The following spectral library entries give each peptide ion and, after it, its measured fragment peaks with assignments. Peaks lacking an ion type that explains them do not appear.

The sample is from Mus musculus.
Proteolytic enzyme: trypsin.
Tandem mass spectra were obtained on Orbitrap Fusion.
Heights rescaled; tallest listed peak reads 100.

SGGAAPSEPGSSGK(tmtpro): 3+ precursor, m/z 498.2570
mz:145.061 int:39 annotation:b2
mz:202.083 int:100 annotation:b3
mz:273.120 int:39 annotation:b4
mz:296.125 int:41 annotation:int(PSE-H2O)
mz:305.215 int:32 annotation:cleaved tag
mz:314.135 int:26 annotation:int(PSE)
mz:326.147 int:28 annotation:b5-H2O
mz:344.157 int:32 annotation:b5
mz:451.321 int:32 annotation:y1
mz:508.343 int:86 annotation:y2
mz:595.376 int:50 annotation:y3
mz:721.416 int:34 annotation:y5-H2O
mz:836.482 int:32 annotation:y6
Confidence: secure

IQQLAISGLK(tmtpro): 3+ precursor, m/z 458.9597
mz:145.061 int:6 annotation:int(SG)
mz:157.134 int:5 annotation:int(LA-CO)
mz:185.129 int:6 annotation:int(LA)
mz:214.156 int:8 annotation:a2
mz:225.124 int:7 annotation:b2-NH3
mz:242.150 int:35 annotation:b2
mz:257.125 int:20 annotation:int(QQ)
mz:305.215 int:10 annotation:cleaved tag
mz:313.188 int:12 annotation:int(QLA)
mz:353.183 int:20 annotation:b3-NH3
mz:370.210 int:24 annotation:b3
mz:426.271 int:6 annotation:int(QLAI)
mz:441.248 int:6 annotation:int(QQLA)
mz:451.321 int:100 annotation:y1
mz:483.294 int:12 annotation:b4
mz:554.331 int:12 annotation:b5
mz:564.405 int:6 annotation:y2
mz:621.427 int:13 annotation:y3
mz:708.460 int:14 annotation:y4
Confidence: secure

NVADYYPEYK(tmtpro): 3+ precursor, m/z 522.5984
mz:136.076 int:100 annotation:imm(Y)
mz:186.124 int:44 annotation:a2
mz:199.108 int:20 annotation:int(PE-CO)
mz:214.119 int:16 annotation:b2
mz:227.103 int:19 annotation:int(PE)
mz:285.156 int:4 annotation:b3
mz:305.215 int:11 annotation:cleaved tag
mz:307.696 int:4 annotation:y2²⁺
mz:350.136 int:9 annotation:int(ADY)
mz:400.184 int:10 annotation:b4
mz:451.321 int:44 annotation:y1
mz:563.248 int:3 annotation:b5
mz:614.385 int:33 annotation:y2
mz:743.428 int:13 annotation:y3
mz:840.481 int:11 annotation:y4
Confidence: secure